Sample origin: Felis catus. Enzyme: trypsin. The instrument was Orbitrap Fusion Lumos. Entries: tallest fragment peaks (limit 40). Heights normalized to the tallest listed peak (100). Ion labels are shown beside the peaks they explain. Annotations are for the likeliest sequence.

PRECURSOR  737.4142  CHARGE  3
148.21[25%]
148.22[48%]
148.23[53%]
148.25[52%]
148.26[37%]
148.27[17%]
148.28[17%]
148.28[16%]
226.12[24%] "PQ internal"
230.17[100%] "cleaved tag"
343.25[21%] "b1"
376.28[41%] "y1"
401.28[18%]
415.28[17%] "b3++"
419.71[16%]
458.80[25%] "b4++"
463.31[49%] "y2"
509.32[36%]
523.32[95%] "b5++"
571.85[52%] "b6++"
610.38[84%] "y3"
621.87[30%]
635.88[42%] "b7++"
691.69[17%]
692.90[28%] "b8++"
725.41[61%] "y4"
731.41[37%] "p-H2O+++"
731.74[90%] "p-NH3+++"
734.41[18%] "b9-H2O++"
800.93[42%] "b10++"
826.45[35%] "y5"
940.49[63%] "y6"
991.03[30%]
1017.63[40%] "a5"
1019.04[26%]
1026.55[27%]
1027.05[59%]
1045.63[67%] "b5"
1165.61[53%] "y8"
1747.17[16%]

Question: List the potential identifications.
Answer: [TMT6plex]-LK[TMT6plex]ESEPQNTDFSK[TMT6plex], 0.99

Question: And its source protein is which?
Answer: Pleckstrin homology domain containing A5 (PLEKHA5, A0ABI7Y2F1), residues 1138 to 1150.

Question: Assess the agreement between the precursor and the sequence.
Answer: Calculated m/z: 737.4139; error: +0.4 ppm.